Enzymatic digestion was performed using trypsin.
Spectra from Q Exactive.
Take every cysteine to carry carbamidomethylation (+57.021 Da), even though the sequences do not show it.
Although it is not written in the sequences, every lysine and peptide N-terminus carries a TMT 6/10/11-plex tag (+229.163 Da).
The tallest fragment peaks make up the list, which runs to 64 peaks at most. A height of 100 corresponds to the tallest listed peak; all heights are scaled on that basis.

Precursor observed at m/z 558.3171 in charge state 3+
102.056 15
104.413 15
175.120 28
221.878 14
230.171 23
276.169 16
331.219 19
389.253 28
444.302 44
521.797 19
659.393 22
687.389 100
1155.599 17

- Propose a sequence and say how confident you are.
  TINEIENQILTR (confidence 0.99)

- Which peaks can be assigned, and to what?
  175.120 is y(1) | 276.169 is y(2) | 389.253 is y(3) | 331.219 is b(1) | 444.302 is b(2) | 687.389 is b(4) | 659.393 is a(4) | 102.056 is imm(E) | 230.171 is tag ion

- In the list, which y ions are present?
  y1, y2 and y3.